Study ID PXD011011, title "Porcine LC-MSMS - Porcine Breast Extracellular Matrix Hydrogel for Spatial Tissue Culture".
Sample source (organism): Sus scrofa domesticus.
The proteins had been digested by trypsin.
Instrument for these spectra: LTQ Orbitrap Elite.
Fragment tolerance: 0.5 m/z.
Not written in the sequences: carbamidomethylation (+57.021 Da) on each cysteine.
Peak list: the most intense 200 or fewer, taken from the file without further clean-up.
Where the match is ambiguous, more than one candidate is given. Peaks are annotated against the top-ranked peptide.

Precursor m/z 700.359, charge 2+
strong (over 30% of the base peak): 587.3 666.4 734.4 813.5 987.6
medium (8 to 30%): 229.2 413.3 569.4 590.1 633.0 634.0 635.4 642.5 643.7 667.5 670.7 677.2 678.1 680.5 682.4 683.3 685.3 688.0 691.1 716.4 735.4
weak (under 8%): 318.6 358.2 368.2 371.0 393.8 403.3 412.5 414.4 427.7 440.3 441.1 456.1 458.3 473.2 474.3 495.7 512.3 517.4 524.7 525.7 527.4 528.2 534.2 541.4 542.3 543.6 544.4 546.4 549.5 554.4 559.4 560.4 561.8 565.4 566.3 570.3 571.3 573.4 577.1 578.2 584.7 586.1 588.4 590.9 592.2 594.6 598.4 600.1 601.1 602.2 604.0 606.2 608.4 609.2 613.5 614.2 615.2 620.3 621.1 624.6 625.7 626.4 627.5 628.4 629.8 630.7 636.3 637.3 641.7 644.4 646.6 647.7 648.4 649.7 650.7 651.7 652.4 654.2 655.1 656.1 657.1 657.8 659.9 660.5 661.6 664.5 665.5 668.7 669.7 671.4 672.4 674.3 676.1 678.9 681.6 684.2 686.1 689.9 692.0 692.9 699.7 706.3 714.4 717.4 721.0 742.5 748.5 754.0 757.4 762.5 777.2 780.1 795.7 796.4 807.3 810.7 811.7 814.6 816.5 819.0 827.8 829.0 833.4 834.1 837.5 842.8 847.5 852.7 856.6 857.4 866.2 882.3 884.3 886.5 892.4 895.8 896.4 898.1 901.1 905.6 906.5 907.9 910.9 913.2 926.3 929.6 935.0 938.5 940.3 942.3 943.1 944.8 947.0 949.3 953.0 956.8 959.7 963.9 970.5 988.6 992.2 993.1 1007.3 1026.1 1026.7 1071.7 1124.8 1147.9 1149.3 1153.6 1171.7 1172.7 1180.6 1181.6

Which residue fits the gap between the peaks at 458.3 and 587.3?
A residue mass of 129.0, that of glutamate (E), matches the observed gap of 129.0.

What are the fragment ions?
229.2 [y2 +PL], 413.3 [y4 +PS], 512.3 [y5 +V], 569.4 [y6 +G], 666.4 [y7 +P], 813.5 [y8 +F], 458.3 [b4], 587.3 [b5 +E], 734.4 [b6 +F], 987.6 [b9 +PGV], 1171.7 [b11 +PS], 440.3 [b4-H2O], 716.4 [b6-H2O], 970.5 [b9-NH3], 1153.6 [b11-H2O], 414.4 [y4 M+1], 588.4 [b5 M+1], 667.5 [y7 M+1], 735.4 [b6 M+1], 814.6 [y8 M+1], 988.6 [b9 M+1], 1172.7 [b11 M+1]

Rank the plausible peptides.
SLQEEFPGVPSPL, almost certain

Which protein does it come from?
Hemopexin (HPX, P50828), residues 132 to 144; number of other genes with the same peptide: 1.